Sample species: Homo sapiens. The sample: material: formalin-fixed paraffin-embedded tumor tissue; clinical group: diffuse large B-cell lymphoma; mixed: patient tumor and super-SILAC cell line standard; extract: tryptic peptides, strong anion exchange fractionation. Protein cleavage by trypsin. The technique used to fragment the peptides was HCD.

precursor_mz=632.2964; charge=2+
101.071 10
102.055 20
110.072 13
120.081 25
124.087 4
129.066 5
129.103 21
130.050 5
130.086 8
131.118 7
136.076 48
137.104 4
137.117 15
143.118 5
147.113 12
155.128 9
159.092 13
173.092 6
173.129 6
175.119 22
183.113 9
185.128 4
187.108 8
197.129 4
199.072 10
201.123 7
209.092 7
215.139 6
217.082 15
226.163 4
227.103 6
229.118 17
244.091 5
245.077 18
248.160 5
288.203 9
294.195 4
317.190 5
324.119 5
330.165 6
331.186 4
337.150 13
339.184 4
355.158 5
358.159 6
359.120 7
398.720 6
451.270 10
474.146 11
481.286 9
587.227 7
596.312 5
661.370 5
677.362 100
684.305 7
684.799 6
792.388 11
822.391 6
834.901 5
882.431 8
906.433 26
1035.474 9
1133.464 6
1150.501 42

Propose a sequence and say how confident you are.
IN[Deamidated]ENDPEYIR (0.99)

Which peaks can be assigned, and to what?
677.362 is y5; 136.076 is Y immonium; 1150.501 is y9; 906.433 is y7; 175.119 is y1; 102.055 is E immonium; 245.077 is N[Deamidated]E internal; 229.118 is b2; 217.082 is N[Deamidated]E-CO internal; 474.146 is N[Deamidated]END internal; 792.388 is y6; 451.270 is y3; 1035.474 is y8; 288.203 is y2; 201.123 is a2; 359.120 is N[Deamidated]EN internal; 587.227 is b5; 209.092 is PE-H2O internal; 330.165 is a3; 1133.464 is y9-NH3; 358.159 is b3; 227.103 is PE internal; 244.091 is EN internal; 339.184 is y5(2+)

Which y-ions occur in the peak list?
y1, y2, y3, y5, y6, y7, y8 and y9.

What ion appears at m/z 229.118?
The peak at m/z 229.118 comes from b2, that is, the first 2 residues (IN), charge 1+.